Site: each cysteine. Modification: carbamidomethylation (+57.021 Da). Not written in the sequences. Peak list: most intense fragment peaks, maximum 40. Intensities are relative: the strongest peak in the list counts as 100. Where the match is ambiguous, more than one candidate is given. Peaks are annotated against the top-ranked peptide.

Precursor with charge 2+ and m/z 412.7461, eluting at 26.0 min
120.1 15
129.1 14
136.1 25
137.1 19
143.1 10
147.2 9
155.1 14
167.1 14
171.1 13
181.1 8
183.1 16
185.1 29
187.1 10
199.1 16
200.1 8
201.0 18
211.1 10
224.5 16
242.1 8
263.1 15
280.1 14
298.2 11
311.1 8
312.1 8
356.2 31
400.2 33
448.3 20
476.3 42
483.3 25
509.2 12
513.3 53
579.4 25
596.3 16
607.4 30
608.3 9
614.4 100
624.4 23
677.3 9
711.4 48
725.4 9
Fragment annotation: 185.1 = y1+; 400.2 = y3+; 513.3 = y4+; 614.4 = y5+; 711.4 = y6+; 356.2 = y6++; 211.1 = b2+; 312.1 = b3+; 167.1 = y1-H2O+; 183.1 = a2+
Possible identities:
1. LPTISQR(+10) (0.99)
Monoisotopic mass: 823.4791 Da; Bonds covered: 5 of 6; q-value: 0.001; Protein's organism: Homo sapiens; Neutral mass: 823.478 Da; Stretches of unproven order: S5-Q6

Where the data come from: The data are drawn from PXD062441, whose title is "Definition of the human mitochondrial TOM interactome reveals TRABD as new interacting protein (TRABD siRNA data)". The sample was sourced from Homo sapiens. Experimental condition: strain: HEK293 Flp-In T-REx; material: whole cell lysate; medium: SILAC DMEM high glucose with 10% dialyzed FBS; time: 72 h after siRNA transfection; silac mix: TRABD siRNA versus non-targeting siRNA. Digestion: trypsin. The instrument in this experiment was Orbitrap Ascend; ions were fragmented by HCD. MS2 resolution: low (0.5 m/z tolerance).